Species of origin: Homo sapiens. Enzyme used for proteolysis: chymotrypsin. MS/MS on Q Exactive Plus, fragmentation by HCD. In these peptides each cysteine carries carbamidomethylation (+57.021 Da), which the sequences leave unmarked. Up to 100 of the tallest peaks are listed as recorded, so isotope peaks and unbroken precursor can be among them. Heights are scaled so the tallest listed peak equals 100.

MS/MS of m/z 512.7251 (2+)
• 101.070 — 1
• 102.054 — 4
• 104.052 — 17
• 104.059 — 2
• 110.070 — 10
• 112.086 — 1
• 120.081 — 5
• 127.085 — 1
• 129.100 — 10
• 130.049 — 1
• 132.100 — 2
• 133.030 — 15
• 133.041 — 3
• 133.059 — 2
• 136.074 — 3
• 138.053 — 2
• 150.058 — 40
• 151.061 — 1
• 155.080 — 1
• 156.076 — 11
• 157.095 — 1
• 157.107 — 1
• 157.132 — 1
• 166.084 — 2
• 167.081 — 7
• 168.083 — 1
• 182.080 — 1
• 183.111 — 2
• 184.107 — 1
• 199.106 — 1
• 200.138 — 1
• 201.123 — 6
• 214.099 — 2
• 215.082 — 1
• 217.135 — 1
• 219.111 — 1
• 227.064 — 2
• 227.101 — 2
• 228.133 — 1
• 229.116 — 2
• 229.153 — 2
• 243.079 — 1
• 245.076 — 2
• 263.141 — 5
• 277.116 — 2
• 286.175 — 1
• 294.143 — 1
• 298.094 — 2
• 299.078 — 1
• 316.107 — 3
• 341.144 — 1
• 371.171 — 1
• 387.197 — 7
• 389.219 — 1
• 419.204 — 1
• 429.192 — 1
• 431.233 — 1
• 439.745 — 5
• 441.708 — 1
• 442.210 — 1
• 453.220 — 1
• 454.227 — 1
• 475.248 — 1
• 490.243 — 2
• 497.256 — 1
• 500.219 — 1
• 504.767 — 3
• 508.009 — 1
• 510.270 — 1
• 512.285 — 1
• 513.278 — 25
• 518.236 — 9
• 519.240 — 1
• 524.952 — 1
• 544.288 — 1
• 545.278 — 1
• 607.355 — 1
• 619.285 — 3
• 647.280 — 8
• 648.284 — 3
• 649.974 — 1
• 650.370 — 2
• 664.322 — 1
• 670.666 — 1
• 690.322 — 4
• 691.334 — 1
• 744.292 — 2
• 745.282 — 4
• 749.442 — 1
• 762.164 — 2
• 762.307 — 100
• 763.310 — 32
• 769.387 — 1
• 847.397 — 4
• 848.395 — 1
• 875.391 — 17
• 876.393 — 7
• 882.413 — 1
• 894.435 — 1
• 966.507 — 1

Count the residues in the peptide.
A total of 8 residues.

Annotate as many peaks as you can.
[(102.054, "imm. E"), (104.052, "imm. M"), (112.086, "imm. R-17"), (150.058, "y1"), (151.061, "y1 M+1"), (201.123, "DL-28 internal"), (227.064, "ED-18 internal"), (229.116, "DL internal"), (245.076, "ED internal"), (263.141, "y2"), (387.197, "b3"), (429.192, "b7-18^2"), (490.243, "a4"), (518.236, "b4"), (519.240, "b4 M+1"), (619.285, "a5"), (647.280, "b5"), (648.284, "b5 M+1"), (744.292, "b6-18"), (745.282, "b6-17"), (762.307, "b6"), (763.310, "b6 M+1"), (847.397, "a7"), (848.395, "a7 M+1"), (875.391, "b7"), (876.393, "b7 M+1")]

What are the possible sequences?
RTEMEDLM
Posterior probability: 99%

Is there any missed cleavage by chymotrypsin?
The number of missed sites is 1: after L7.

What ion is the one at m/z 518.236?
Peak at m/z 518.236, assigned b4: the first 4 residues (RTEM), charge 1+.

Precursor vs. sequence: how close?
Theoretical m/z = 512.7255, thus error = -0.8 ppm.

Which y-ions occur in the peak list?
y1 and y2.